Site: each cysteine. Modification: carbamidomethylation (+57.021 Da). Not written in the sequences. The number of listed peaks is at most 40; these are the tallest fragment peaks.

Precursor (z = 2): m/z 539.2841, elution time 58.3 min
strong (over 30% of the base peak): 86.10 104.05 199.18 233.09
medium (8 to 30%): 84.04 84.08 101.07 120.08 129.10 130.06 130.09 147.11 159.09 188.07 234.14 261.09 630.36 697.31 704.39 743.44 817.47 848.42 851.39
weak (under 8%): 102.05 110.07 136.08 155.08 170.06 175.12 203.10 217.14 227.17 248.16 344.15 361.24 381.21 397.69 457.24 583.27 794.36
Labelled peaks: y1 +K = 147.11, y2 +T = 248.16, y3 +I = 361.24, y7 = 704.39, y8 +L = 817.47, b2 +ME = 261.09, y1-H2O = 129.10, y1-NH3 = 130.09, a2 = 233.09, internal GTNA = 344.15, immonium E-H2O = 84.04, immonium K-NH3 = 84.08, immonium L/I = 86.10, immonium E = 102.05, immonium M = 104.05
Ranked matches:
1. MELGTNAITK (almost certain)
Modified residues: none
Elemental formula: C45H80N12O16S
Calculated mass: 1076.5536 Da
Precursor error: +0.0 ppm
Intensity explained: 58%
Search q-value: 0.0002
From protein: TRIM2_3 (MEDL_35668, A0A8S3SQ87)
Organism: Mytilus edulis
Residues the ladder does not order: M1-E2, G4-A7

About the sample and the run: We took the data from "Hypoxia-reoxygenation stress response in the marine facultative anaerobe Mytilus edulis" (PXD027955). This one is from Mytilus edulis. Sample conditions: material: digestive gland mitochondria; extract: phosphoprotein enrichment; treatment: hypoxia-reoxygenation (10 min anoxia, 15 min reoxygenation). Proteolytic enzyme: trypsin. Acquisition instrument: Q Exactive.